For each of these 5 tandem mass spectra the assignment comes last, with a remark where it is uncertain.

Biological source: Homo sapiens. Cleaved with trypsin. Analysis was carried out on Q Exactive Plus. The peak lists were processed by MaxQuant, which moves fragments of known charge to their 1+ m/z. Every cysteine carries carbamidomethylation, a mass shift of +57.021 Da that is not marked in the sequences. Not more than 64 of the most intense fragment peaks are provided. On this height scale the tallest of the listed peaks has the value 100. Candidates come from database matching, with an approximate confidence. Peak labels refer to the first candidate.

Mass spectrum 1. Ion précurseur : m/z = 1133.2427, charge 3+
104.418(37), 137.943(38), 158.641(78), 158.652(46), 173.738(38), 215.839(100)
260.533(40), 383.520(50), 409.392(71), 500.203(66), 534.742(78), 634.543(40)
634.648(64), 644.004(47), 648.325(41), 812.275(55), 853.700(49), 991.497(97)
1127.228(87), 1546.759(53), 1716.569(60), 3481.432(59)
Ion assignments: -
Shortlist: none found

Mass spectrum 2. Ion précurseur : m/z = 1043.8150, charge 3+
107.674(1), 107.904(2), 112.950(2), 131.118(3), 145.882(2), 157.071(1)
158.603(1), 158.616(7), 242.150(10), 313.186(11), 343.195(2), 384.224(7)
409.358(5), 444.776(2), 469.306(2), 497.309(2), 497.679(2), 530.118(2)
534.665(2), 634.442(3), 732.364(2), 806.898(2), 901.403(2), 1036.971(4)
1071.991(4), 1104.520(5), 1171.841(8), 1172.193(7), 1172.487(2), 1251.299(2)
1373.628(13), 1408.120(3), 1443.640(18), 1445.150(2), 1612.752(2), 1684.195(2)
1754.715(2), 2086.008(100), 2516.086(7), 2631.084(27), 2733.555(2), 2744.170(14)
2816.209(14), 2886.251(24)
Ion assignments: -
Shortlist: unknown

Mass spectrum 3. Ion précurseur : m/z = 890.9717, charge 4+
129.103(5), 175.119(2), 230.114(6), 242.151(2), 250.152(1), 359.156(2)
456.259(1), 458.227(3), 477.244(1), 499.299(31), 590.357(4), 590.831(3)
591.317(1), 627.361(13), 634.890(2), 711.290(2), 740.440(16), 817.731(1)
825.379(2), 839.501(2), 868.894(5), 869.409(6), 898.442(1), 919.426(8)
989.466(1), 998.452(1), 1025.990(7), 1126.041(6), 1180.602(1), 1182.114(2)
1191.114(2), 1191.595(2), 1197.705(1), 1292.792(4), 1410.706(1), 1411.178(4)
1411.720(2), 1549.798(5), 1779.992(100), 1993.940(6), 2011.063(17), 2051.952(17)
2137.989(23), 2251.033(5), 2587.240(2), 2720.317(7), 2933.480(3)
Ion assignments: -
Shortlist: unknown

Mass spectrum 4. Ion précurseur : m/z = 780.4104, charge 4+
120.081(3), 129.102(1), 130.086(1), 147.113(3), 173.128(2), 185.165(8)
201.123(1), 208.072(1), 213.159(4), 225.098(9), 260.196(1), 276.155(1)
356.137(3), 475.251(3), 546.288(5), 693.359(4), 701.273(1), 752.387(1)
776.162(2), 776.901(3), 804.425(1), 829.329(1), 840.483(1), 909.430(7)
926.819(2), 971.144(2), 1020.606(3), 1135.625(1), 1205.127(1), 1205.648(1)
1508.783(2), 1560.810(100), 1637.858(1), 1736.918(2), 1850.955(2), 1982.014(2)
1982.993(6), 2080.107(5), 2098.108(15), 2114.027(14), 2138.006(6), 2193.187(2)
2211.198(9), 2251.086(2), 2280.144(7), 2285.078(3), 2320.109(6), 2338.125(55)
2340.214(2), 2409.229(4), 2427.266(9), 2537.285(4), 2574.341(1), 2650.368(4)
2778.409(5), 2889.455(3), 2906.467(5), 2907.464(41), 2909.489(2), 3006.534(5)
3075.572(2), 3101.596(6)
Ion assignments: -
Shortlist: unknown

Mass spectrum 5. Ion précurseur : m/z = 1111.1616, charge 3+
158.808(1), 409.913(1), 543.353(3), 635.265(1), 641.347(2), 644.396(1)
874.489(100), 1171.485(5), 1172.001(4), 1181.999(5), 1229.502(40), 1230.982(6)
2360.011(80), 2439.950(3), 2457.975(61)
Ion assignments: -
Shortlist: none found